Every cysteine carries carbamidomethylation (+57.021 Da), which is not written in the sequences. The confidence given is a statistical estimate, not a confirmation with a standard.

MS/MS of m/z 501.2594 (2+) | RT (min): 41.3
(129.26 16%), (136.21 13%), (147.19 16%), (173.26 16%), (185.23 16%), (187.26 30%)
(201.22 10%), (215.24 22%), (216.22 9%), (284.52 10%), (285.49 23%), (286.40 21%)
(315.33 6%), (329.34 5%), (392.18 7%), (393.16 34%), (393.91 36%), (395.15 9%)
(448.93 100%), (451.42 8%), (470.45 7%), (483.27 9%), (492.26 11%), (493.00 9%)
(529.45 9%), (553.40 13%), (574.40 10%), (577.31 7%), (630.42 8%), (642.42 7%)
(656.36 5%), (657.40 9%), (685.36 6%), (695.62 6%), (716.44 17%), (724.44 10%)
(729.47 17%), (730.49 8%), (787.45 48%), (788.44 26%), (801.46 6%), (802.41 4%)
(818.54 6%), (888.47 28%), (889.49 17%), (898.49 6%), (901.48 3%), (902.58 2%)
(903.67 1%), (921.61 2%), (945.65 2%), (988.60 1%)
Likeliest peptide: LTAYCFVK
Posterior probability: 0.99
Other contenders: -
Modifications: only the fixed ones
Formula: C47H72N10O12S
Bond coverage: 6 of 7
Order taken from the database: F6-V7
Fragment matches: 147.19 (y1) | 393.16 (y3) | 553.40 (y4) | 716.44 (y5) | 787.45 (y6) | 888.47 (y7) | 215.24 (b2) | 129.26 (y1-H2O) | 187.26 (a2) | 492.26 (p-H2O 2+) | 136.21 (immonium Y) | 788.44 (y6 13C) | 889.49 (y7 13C)

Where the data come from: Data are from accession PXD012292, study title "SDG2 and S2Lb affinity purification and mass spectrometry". The material is from Arabidopsis thaliana. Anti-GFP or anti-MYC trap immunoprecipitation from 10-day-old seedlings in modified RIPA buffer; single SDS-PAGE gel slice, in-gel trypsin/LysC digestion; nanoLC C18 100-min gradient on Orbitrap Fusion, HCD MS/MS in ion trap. Sample details: material: seedlings; time: 10 days old. Proteins were proteolysed with trypsin. The instrument was Orbitrap Fusion. Fragments were measured at unit resolution, so match them within 0.5 m/z.